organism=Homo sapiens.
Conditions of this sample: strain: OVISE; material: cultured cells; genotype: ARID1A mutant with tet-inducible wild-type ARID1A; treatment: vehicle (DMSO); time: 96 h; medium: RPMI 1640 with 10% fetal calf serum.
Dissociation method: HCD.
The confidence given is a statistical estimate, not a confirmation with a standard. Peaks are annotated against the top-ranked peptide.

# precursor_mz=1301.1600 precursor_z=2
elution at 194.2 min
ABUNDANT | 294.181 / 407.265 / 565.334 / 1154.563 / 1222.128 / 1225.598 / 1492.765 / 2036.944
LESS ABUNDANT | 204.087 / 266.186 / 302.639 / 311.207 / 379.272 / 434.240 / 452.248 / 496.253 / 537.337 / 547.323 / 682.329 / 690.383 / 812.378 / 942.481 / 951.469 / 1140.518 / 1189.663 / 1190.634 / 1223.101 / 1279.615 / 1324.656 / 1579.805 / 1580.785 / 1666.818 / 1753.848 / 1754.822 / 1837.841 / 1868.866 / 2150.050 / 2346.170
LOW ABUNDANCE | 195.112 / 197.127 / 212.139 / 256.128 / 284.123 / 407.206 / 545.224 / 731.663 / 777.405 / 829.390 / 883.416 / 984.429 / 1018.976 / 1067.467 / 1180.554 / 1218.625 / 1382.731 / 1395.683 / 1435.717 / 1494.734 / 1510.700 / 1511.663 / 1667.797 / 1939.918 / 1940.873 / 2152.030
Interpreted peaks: PP internal = 195.112; PV internal = 197.127; b3 = 256.128; PAD internal = 284.123; PPV internal = 294.181; PPVL internal = 407.265; b5-H2O = 434.240; b5 = 452.248; y4 = 496.253; a6 = 537.337; b6-H2O = 547.323; b6 = 565.334; y5 = 682.329; y6-NH3 = 812.378; y6 = 829.390; y7 = 942.481; y19++ = 1018.976; y9 = 1154.563; y23++ = 1222.128; y10 = 1225.598; y11 = 1324.656; y12 = 1395.683; y13 = 1492.765; y14 = 1579.805; y15 = 1666.818; y16 = 1753.848; y17 = 1868.866; y18 = 1939.918; y19 = 2036.944; y20 = 2150.050; y22 = 2346.170
Best match: SAPPVLPADSSSPAVAPDLFWGTYR [99%]
Intensity explained: 74%; Cleavages seen: 18 of 24; Protein match: Mannosyl-oligosaccharide glucosidase (MOGS, Q13724); Residues: 76-100; Taxon: Homo sapiens; Neutral mass: 2600.305 Da; Order not fixed by the main ion series: S1-A2, P4-V5, P17-D18, G22-R25